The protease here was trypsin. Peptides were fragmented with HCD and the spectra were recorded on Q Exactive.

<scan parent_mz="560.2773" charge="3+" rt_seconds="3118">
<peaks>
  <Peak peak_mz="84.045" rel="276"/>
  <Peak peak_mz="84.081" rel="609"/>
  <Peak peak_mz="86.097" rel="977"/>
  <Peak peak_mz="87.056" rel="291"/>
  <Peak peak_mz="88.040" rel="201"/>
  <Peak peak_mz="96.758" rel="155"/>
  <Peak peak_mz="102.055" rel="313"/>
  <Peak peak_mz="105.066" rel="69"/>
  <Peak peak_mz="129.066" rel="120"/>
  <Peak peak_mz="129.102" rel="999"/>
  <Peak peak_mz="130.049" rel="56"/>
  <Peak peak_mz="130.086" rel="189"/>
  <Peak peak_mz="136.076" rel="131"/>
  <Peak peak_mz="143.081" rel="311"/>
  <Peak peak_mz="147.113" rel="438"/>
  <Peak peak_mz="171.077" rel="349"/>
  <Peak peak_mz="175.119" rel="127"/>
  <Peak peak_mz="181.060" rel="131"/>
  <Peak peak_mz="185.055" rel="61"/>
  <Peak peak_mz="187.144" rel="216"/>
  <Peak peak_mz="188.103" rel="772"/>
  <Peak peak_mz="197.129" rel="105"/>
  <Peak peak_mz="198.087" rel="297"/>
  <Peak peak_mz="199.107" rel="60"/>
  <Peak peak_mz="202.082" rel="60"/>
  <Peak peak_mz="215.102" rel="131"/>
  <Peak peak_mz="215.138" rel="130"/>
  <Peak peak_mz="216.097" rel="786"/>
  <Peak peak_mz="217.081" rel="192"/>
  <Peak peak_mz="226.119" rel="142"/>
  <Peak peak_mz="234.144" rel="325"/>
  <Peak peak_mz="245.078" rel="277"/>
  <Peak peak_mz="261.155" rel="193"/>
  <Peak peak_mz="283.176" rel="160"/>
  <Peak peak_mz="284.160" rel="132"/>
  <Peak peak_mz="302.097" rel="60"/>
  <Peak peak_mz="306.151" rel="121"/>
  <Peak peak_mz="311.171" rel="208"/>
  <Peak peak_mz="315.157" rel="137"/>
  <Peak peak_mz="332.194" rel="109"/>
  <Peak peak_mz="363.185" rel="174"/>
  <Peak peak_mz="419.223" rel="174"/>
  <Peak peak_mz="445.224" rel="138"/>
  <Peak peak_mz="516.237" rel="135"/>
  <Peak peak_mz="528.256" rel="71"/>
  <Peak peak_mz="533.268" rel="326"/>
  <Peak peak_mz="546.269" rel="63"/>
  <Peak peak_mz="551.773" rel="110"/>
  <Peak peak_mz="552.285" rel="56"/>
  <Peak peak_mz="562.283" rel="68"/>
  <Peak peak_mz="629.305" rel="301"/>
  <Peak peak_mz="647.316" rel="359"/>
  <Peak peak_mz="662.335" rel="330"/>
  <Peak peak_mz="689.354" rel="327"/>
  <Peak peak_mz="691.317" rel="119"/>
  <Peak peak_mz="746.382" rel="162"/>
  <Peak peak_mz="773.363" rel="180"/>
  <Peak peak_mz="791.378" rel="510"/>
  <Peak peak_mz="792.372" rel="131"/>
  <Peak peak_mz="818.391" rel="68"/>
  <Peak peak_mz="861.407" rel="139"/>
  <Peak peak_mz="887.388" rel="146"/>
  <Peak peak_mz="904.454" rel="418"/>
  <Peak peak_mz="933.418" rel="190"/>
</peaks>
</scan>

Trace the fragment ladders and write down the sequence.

The neutral mass of the precursor (m/z 560.2773, 3+) is 1677.810 Da.

y fragments, read from the C-terminus, starting with one water and one proton (19.018):
y1 147.113: +128.095 = K
y2 261.155: +114.042 = N
y3 332.194: +71.039 = A
y4 419.223: +87.029 = S
y5 533.268: +114.045 = N
y ion 689.354: +156.086 = a gap that could be R, or G + V
y ion 818.391: +129.037 = E
y ion 933.418: +115.027 = D
Beyond the last y ion, up to the whole peptide (MH+): 745.40 = residues left unassigned

b series from the N-terminal end, starting value H+ (1.007):
b ion 445.224: +444.217 = residues left unassigned
b ion 546.269: +101.045 = T
b ion 647.316: +101.047 = T
b ion 746.382: +99.066 = V
b ion 861.407: +115.025 = D

From these steps alone: [gap 444.217]TTVDE[gap 156.086]NSANK.

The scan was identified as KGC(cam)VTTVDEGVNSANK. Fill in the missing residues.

444.217 = KGC(cam)V (calculated 444.215)
156.086 = GV (calculated 156.090)
The peptide's calculated mass is 1677.799 Da.

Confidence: highly likely
Assigned peaks: [(129.102, "y1-H2O"), (84.081, "Imm-K-NH3"), (147.113, "y1"), (647.316, "b6"), (689.354, "y7"), (533.268, "y5"), (102.055, "Imm-E"), (629.305, "b6-H2O"), (87.056, "Imm-N"), (84.045, "Imm-E-H2O"), (88.040, "Imm-D"), (261.155, "y2"), (933.418, "y9"), (130.086, "y1-NH3"), (419.223, "y4"), (746.382, "b7"), (861.407, "b8"), (445.224, "b4"), (315.157, "b6-H2O++"), (516.237, "y5-NH3"), (332.194, "y3"), (528.256, "b5-H2O"), (818.391, "y8"), (546.269, "b5"), (302.097, "int DEG")]